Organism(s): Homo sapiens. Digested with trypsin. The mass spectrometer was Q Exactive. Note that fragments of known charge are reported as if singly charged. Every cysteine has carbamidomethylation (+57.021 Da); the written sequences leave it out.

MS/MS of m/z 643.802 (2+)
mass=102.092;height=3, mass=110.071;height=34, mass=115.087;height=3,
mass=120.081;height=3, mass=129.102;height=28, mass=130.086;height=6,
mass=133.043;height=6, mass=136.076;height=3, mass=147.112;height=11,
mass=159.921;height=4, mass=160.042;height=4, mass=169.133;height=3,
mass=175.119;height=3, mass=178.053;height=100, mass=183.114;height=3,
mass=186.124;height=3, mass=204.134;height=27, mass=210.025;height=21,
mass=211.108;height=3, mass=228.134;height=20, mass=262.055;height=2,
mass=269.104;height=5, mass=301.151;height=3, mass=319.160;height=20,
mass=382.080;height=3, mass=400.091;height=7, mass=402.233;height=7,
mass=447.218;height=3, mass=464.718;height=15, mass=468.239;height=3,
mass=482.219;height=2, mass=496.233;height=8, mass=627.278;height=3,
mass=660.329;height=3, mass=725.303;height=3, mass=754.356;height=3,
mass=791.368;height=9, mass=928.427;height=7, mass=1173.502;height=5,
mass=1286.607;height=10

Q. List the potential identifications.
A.
1) LNMHMNVQN(deam)GK - 0.99

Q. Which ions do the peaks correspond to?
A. 110.071 (imm H); 129.102 (y(1)-18); 130.086 (y(1)-17); 147.112 (y(1)); 186.124 (y(2)-18); 204.134 (y(2)); 211.108 (b(2)-17); 228.134 (b(2)); 269.104 (internal-MH); 301.151 (y(3)-18); 319.160 (y(3)); 447.218 (y(4)); 464.718 (y(8)^2); 468.239 (a(4)); 482.219 (internal-HMNV); 496.233 (b(4)); 627.278 (b(5)); 660.329 (y(6)); 791.368 (y(7)); 928.427 (y(8)); 1173.502 (y(10))

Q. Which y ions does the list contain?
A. y1, y2, y3, y4, y6, y7, y8 and y10.